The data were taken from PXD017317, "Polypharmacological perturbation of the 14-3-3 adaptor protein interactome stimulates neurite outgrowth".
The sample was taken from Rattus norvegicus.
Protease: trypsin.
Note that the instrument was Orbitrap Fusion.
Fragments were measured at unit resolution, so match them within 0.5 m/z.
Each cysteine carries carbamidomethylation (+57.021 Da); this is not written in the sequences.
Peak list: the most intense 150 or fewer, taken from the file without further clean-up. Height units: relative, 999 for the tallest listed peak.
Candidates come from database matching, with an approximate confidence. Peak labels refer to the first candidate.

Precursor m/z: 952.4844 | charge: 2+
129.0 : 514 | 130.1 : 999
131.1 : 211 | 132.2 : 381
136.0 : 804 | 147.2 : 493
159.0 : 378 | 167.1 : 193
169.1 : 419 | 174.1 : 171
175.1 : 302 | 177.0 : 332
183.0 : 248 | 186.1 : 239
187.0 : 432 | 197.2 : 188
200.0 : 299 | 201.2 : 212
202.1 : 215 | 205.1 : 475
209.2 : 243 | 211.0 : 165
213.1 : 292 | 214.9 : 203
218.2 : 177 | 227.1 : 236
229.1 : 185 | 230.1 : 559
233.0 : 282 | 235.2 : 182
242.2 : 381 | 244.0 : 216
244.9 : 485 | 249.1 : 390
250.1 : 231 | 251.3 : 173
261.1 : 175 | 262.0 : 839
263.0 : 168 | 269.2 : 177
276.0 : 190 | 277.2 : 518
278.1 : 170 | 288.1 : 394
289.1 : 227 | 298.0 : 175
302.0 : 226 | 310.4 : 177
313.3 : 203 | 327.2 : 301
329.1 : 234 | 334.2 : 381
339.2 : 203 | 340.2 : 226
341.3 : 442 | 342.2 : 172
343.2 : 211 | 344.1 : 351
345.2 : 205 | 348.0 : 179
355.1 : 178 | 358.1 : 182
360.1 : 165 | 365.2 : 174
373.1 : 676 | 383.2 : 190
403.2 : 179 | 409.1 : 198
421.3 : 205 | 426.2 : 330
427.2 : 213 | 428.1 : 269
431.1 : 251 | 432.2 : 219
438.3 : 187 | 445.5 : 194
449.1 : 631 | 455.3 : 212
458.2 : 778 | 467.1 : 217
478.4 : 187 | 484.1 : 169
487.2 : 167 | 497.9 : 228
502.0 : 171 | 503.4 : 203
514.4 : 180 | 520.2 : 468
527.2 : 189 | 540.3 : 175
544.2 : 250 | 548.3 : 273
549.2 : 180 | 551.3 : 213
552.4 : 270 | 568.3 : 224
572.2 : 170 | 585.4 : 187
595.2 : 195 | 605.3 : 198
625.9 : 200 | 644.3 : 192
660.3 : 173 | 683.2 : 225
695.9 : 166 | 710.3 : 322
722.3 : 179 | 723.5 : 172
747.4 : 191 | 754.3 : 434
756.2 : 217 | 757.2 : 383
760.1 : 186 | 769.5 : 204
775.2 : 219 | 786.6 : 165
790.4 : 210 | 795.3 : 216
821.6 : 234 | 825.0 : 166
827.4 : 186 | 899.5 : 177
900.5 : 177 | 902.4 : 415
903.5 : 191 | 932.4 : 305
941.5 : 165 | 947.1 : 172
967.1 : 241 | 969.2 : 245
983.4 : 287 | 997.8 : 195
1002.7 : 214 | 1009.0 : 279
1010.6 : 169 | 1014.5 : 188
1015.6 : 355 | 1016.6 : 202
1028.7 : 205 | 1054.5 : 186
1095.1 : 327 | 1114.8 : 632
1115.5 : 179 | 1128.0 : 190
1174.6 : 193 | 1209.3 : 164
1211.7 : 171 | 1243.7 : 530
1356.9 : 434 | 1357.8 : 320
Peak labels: 129.0 is y1-18, 147.2 is y1, 177.0 is a2, 187.0 is b2-18, 205.1 is b2, 262.0 is y2, 334.2 is b3, 431.1 is b4-18, 449.1 is b4, 458.2 is y4, 548.3 is b5, 572.2 is y5, 790.4 is b7, 902.4 is y8, 903.5 is y8 13C, 1015.6 is y9, 1016.6 is y9 13C, 1114.8 is y10, 1243.7 is y11, 1356.9 is y12, 1357.8 is y12 13C
Sequence: FGEDVLEVIKDSNPVDK (99%)
Modifications: none
Taxon: Rattus norvegicus
Neutral mass: 1902.954 Da